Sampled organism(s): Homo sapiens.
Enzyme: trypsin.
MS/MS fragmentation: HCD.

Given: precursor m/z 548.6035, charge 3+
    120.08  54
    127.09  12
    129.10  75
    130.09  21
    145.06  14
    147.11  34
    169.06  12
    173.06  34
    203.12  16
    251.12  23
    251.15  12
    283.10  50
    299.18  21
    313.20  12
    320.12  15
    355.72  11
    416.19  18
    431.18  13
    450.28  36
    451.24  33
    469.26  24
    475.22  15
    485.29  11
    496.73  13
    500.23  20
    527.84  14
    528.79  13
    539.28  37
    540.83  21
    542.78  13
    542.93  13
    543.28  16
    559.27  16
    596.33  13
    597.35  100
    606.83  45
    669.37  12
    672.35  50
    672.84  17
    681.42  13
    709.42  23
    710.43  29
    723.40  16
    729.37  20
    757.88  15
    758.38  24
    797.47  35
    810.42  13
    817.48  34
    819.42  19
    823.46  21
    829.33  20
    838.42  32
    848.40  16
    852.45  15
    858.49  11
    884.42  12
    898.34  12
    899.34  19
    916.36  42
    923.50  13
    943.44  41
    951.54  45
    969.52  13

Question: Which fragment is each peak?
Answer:
imm. F	120.08
y1-H2O+	129.10
y1-NH3+	130.09
int. GN[Deamidated]-CO	145.06
y1+	147.11
b2-H2O+	169.06
int. GN[Deamidated]	173.06
b3-H2O+	283.10
y4++	299.18
y5++	355.72
int. SRGN[Deamidated]	416.19
y3+	450.28
int. FFR	451.24
precursor-NH3+++	542.93
y4+	597.35
y10++	606.83
y11++	672.35
y5+	710.43
y12++	729.37
y13++	757.88
y13++ isotope	758.38
y6+	797.47
b8-H2O+	829.33
b9-H2O+	916.36
y8+	969.52

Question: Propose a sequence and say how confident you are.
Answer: EGNMSRGN[Deamidated]SLFFRK (very strong)

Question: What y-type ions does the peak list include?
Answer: y1, y3, y4, y5, y6, y8, y10, y11, y12 and y13.